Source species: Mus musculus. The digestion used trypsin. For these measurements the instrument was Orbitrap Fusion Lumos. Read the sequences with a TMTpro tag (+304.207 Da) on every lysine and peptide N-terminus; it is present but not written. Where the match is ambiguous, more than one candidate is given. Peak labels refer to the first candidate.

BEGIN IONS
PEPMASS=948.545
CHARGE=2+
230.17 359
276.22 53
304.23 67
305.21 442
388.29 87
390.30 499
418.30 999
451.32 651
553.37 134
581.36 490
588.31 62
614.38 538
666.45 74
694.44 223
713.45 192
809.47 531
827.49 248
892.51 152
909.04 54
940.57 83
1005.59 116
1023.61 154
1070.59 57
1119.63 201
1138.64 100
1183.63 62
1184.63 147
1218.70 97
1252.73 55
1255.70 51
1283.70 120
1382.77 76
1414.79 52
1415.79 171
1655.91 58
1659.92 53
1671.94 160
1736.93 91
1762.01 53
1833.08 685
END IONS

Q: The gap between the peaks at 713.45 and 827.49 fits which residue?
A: With a residue mass of 114.04, asparagine (N) matches the gap of 114.04.

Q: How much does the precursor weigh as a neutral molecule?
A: From (m/z − 1.00728) × 2 we get 1895.075 Da.

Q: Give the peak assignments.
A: 451.32 = y1, 614.38 = y2, 713.45 = y3, 827.49 = y4, 940.57 = y5, 418.30 = b1, 581.36 = b2, 694.44 = b3, 809.47 = b4, 1183.63 = b7, 1023.61 = y6-CH4SO, 1070.59 = y6-NH3, 1138.64 = y7-CH4SO, 1184.63 = y7-H2O, 1414.79 = y9-CH4SO, 892.51 = b5-CH4SO, 1005.59 = b6-CH4SO, 1119.63 = b7-CH4SO, 1218.70 = b8-CH4SO, 390.30 = a1, 553.37 = a2, 666.45 = a3, 305.21 = tag ion

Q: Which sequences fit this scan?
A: IYLDM[Oxidation]LNVYK (99%)

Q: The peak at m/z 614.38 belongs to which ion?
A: The annotation at m/z 614.38 is y2, which stands for the last 2 residues (YK), charge 1+.